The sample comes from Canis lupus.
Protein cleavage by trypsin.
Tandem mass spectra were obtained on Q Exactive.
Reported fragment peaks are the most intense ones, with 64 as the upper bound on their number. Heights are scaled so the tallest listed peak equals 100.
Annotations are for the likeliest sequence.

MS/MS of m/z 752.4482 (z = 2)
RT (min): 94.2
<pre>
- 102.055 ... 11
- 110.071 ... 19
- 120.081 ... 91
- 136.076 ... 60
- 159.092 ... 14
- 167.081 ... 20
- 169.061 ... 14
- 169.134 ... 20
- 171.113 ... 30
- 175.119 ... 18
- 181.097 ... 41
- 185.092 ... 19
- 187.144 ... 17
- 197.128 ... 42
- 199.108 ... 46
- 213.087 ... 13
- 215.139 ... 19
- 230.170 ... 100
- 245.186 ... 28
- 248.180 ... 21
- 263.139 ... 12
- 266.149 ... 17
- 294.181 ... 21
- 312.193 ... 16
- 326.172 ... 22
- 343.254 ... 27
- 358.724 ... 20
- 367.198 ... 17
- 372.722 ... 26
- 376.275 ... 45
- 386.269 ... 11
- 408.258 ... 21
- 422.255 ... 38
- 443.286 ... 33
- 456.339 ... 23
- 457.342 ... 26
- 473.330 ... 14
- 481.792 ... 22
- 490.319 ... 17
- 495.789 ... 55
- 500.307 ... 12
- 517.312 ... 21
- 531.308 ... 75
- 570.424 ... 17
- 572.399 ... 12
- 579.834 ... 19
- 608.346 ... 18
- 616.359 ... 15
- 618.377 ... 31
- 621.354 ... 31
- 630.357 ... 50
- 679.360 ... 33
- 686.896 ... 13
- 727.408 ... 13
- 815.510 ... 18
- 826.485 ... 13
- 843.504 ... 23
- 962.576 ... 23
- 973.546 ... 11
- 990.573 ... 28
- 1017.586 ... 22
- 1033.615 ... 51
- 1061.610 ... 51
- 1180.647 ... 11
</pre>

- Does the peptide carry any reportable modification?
  Yes. To report: a TMT 6/10/11-plex tag on the N-terminus.

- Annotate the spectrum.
  245.186: y(2), 443.286: y(4), 386.269: b(1), 843.504: b(5), 422.255: b(5)++, 990.573: b(6), 495.789: b(6)++, 1061.610: b(7), 531.308: b(7)++, 579.834: b(8)++, 630.357: b(9)++, 686.896: b(10)++, 727.408: b(4)-NH3, 973.546: b(6)-NH3, 621.354: b(9)-H2O++, 815.510: a(5), 962.576: a(6), 1033.615: a(7), 294.181: PTL-H2O internal, 312.193: PTL internal, 120.081: imm(F), 230.170: cleaved tag

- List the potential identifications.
  1. [+229.1629]-RNPFVFAPTLL [near certain, 99%]

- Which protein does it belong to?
  Afamin (AFM, A0A8I3NCZ8), residues 169 to 179.

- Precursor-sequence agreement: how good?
  Expected m/z 752.4479; deviation +0.4 ppm.

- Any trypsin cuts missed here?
  1 altogether: after R1.

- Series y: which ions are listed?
  y2 and y4.